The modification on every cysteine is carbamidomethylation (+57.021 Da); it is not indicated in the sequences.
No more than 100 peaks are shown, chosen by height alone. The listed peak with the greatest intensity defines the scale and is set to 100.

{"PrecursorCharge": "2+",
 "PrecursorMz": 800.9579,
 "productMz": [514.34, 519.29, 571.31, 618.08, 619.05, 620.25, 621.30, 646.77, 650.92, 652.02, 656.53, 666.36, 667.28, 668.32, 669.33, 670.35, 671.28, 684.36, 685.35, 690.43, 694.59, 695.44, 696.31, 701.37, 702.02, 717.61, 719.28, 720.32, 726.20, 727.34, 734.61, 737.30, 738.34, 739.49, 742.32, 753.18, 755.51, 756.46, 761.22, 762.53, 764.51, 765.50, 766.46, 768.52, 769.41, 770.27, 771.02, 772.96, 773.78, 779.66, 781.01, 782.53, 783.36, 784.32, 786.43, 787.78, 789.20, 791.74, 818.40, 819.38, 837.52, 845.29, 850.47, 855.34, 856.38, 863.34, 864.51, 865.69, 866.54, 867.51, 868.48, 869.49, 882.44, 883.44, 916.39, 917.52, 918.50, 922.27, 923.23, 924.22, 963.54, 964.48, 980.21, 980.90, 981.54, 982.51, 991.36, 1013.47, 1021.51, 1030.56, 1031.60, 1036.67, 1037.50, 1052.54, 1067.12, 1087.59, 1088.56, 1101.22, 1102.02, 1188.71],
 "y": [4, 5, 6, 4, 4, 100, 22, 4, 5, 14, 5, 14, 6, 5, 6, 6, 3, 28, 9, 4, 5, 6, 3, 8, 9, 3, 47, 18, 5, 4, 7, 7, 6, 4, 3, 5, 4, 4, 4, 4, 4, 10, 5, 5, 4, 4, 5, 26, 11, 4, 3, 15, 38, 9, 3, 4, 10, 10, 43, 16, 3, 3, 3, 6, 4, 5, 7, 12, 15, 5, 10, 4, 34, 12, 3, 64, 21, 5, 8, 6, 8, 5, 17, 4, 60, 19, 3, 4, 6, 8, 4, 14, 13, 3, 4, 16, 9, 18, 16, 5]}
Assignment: LLDATGIVVVPGSGFR - highly likely, 90%
Modified residues: none | Elemental formula: C73H121N19O21 | Backbone bonds with an ion: 7 of 15 | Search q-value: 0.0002 | Protein match: Aminotransferase class I/classII large domain-containing protein (KP509_02G073800, A0A8T2VFF9) | Residues: 456-471 | Protein's organism: Ceratopteris richardii | Stretches of unproven order: L1-A4, P11-R16
Matched peaks: 571.31 = b6; 620.25 = y6; 621.30 = y6 13C; 666.36 = b7-H2O; 667.28 = b7-H2O 13C; 684.36 = b7; 685.35 = b7 13C; 701.37 = y7-H2O; 719.28 = y7; 720.32 = y7 13C; 783.36 = b8; 784.32 = b8 13C; 818.40 = y8; 819.38 = y8 13C; 864.51 = b9-H2O; 882.44 = b9; 883.44 = b9 13C; 917.52 = y9; 918.50 = y9 13C; 963.54 = b10-H2O; 964.48 = b10-H2O 13C; 981.54 = b10; 982.51 = b10 13C; 1030.56 = y10; 1031.60 = y10 13C; 1087.59 = y11; 1088.56 = y11 13C; 1188.71 = y12

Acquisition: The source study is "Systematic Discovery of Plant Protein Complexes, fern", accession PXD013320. The origin of the sample is Ceratopteris richardii. The sample: run type: fraction series; material: frond extract; extract: native extract, size exclusion chromatography. Peptides were generated by digestion with trypsin. The data come from Orbitrap Fusion. Fragments were measured at unit resolution, so match them within 0.5 m/z.